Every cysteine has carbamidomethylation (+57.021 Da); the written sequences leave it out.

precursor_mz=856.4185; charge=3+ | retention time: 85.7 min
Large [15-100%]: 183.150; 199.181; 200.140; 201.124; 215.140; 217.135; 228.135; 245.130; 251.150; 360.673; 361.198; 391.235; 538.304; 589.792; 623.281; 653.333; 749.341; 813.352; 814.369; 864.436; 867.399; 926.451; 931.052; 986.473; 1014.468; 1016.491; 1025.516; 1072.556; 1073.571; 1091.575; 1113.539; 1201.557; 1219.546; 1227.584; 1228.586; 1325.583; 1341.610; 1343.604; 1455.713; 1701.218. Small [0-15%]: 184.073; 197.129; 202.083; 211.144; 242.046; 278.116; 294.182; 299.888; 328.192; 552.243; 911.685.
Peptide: HLEGDAPFFVLNSDVICDFPFK (confident, 99%)
Mods: only the fixed ones
Elemental formula: C120H171N27O34S
Precursor error: +5.2 ppm
Bonds covered: 16 of 21
Measured neutral mass: 2566.234 Da
Order not shown by the fragments: H1-L2, E3-D5, S13-D14, F21-K22
Fragment matches: {"internal NS-H2O": 184.073, "internal LN-CO": 200.140, "internal NS": 202.083, "internal PF-CO": 217.135, "internal LN": 228.135, "internal PF": 245.130, "b2": 251.150, "y2": 294.182, "b7 2+": 360.673, "y3": 391.235, "y4": 538.304, "b5": 552.243, "b6": 623.281, "y5": 653.333, "y6": 813.352, "b8": 867.399, "y7": 926.451, "a9": 986.473, "b9": 1014.468, "y8": 1025.516, "b10": 1113.539, "y10": 1227.584, "y10 isotope": 1228.586, "y11": 1341.610}

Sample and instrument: The peptides result from digestion with trypsin. The method of fragmentation was HCD.